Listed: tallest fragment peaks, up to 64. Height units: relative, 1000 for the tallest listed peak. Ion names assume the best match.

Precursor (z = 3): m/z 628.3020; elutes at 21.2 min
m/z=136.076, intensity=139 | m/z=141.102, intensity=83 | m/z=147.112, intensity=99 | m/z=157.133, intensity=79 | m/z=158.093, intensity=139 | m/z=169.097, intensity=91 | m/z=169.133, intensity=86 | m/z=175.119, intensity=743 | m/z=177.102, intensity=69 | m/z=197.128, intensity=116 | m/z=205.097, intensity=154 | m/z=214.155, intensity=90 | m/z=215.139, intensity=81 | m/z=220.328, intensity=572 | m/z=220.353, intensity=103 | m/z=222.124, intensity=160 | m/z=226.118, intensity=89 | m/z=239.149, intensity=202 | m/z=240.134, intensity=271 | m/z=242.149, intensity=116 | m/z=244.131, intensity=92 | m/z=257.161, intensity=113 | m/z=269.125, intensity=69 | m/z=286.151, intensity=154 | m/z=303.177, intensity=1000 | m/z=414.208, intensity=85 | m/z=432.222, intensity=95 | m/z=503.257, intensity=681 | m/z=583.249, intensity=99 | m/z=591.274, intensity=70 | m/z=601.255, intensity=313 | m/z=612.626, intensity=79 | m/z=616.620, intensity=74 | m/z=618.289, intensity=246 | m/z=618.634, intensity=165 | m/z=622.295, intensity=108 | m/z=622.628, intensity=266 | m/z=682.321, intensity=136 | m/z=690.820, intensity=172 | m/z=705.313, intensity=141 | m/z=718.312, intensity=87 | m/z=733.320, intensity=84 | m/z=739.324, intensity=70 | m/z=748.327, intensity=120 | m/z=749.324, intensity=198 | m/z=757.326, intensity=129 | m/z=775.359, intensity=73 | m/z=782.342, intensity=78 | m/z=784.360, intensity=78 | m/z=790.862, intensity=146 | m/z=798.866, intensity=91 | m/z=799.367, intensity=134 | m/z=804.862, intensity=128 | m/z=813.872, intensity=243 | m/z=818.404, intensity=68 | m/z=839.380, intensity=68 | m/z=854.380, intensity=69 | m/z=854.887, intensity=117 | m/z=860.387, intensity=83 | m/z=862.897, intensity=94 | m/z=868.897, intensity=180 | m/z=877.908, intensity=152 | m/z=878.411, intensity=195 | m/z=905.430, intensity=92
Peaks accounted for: no assignments
Sequence: not identified
Precursor neutral mass: 1881.884 Da

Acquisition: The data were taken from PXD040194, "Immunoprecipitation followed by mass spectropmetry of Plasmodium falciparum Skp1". Origin (species): Plasmodium falciparum 3D7. Protease used: trypsin. MS/MS on Q Exactive HF, fragmentation by HCD.